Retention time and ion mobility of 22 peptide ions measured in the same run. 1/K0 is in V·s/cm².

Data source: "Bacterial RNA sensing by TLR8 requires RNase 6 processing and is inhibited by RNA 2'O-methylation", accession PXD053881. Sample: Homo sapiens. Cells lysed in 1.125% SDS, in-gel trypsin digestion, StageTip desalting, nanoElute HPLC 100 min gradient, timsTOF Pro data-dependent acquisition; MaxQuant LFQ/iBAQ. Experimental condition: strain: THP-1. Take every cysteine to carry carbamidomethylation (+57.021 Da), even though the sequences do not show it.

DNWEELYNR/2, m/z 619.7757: 51.3 min, 1/K0 0.901
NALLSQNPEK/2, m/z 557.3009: 18.0 min, 1/K0 0.872
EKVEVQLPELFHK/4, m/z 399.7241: 61.3 min, 1/K0 0.741
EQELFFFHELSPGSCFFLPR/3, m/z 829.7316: 89.4 min, 1/K0 0.935
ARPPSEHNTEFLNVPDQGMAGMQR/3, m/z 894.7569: 49.6 min, 1/K0 0.951
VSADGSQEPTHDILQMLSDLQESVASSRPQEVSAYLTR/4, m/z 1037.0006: 93.0 min, 1/K0 1.005
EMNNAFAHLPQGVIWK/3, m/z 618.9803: 72.3 min, 1/K0 0.862
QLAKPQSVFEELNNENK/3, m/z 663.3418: 53.7 min, 1/K0 0.917
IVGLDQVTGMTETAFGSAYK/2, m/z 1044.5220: 84.5 min, 1/K0 1.191
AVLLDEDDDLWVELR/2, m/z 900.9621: 86.0 min, 1/K0 1.111
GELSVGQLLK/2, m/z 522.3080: 60.0 min, 1/K0 0.852
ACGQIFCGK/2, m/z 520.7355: 17.1 min, 1/K0 0.843
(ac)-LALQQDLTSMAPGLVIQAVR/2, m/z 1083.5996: 91.4 min, 1/K0 1.250
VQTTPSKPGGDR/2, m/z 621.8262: 5.7 min, 1/K0 0.886
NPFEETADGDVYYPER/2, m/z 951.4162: 56.2 min, 1/K0 1.099
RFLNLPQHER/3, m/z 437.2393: 19.5 min, 1/K0 0.749
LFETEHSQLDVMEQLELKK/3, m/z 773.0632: 69.4 min, 1/K0 1.001
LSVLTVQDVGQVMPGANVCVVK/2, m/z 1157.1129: 82.2 min, 1/K0 1.309
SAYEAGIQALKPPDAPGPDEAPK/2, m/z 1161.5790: 56.9 min, 1/K0 1.290
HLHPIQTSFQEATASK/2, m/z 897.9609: 25.4 min, 1/K0 1.112
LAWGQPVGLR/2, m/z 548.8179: 55.9 min, 1/K0 0.890
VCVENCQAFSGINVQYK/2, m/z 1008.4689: 60.0 min, 1/K0 1.137